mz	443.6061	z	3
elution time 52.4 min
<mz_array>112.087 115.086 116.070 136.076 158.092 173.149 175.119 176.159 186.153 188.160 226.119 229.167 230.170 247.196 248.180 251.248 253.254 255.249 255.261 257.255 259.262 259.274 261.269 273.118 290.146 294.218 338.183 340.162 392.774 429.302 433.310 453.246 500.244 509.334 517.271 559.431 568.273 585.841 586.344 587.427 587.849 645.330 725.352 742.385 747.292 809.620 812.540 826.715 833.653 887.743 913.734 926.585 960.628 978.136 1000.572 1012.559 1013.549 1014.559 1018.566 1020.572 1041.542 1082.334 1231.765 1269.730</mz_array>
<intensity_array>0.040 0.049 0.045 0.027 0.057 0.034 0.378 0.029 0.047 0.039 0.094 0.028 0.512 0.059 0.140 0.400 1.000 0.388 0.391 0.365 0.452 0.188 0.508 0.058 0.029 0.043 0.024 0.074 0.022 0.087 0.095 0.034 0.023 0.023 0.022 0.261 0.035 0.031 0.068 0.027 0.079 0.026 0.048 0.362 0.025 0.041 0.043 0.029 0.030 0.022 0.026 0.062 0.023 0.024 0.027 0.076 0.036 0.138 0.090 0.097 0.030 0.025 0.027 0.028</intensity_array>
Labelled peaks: {"y1": 175.119, "y2": 290.146, "y4": 517.271, "y5": 645.330, "y6": 742.385, "b1": 587.427, "b1++": 294.218, "b3": 812.540, "b4": 926.585, "y1-NH3": 158.092, "y2-NH3": 273.118, "y4-NH3": 500.244, "y6-NH3": 725.352, "a1": 559.431, "imm(R-NH3)": 112.087, "intact tag": 230.170}
Putative IDs:
* (tmt)-K(tmt)PQNLDR (0.99)
Modified residues: a TMT 6/10/11-plex tag on the N-terminus and a TMT 6/10/11-plex tag on K1
Formula: C52[13C]8H103N15[15N]2O16
Precursor mass error: -1.0 ppm
Intensity explained: 26%
Bond coverage: 6 of 6
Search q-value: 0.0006
From protein: 26S proteasome non-ATPase regulatory subunit 8 (MGAL_10B056251, A0A8B6CYZ6)
Organism: Mytilus galloprovincialis
Residues whose order the peaks leave open: none

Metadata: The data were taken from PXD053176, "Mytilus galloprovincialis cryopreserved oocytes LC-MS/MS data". Origin (species): Mytilus galloprovincialis. Sample conditions: material: oocytes; multiplexed conditions: seawater control, DMSO 1.5 M, ethylene glycol 1.5 M, each cryoprotectant with flash freezing or monitored slow freezing; fraction: 6. The protease here was trypsin. Instrument for these spectra: LTQ Orbitrap Elite.